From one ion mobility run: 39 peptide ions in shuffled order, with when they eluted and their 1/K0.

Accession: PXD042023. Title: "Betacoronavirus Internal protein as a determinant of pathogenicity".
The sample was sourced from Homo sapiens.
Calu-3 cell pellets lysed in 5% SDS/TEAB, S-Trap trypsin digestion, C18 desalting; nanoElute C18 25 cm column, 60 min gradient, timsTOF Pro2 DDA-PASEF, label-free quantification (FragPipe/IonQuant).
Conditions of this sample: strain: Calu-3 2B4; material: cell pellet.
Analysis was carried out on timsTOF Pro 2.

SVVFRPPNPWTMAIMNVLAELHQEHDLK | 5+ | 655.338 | 53.5 min | 0.945
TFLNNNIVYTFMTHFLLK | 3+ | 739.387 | 57.5 min | 0.999
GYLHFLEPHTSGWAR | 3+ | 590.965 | 35.1 min | 0.890
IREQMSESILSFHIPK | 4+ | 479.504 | 38.5 min | 0.806
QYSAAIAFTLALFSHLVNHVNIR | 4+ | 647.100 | 56.6 min | 0.918
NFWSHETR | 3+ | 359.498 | 15.8 min | 0.699
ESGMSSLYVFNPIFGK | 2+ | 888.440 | 50.5 min | 1.136
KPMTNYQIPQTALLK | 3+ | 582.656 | 34.4 min | 0.882
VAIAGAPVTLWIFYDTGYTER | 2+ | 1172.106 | 54.9 min | 1.282
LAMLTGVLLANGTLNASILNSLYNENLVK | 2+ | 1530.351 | 57.7 min | 1.500
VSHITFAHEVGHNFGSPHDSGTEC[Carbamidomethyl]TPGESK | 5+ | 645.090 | 22.4 min | 0.937
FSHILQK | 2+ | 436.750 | 13.1 min | 0.792
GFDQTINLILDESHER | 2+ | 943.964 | 45.5 min | 1.203
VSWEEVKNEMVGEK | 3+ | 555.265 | 36.2 min | 0.795
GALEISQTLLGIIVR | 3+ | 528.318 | 55.2 min | 0.818
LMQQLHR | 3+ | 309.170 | 12.0 min | 0.644
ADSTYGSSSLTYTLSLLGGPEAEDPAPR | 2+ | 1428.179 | 50.6 min | 1.393
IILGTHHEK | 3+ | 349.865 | 4.1 min | 0.694
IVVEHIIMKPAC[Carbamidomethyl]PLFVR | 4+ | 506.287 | 39.5 min | 0.890
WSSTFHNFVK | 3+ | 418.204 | 27.3 min | 0.796
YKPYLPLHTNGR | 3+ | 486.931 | 21.3 min | 0.835
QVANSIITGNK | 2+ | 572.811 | 19.0 min | 0.884
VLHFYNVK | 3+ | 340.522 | 22.4 min | 0.722
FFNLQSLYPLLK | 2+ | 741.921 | 53.2 min | 1.031
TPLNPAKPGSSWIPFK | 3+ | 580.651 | 38.7 min | 0.941
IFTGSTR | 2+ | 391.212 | 11.9 min | 0.760
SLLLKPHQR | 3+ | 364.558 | 10.8 min | 0.726
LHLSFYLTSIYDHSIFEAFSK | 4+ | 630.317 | 52.2 min | 0.891
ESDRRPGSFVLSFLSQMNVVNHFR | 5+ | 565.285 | 50.3 min | 0.847
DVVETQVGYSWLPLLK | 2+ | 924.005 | 53.0 min | 1.141
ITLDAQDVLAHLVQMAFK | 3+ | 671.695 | 57.7 min | 0.952
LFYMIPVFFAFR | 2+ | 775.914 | 58.5 min | 1.042
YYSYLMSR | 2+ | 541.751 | 28.6 min | 0.907
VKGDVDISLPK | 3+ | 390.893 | 25.7 min | 0.779
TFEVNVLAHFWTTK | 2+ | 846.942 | 47.2 min | 1.140
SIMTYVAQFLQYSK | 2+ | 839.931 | 54.6 min | 1.099
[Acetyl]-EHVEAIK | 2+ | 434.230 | 42.4 min | 0.819
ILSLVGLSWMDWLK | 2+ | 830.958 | 58.1 min | 1.078
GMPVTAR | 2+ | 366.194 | 12.3 min | 0.713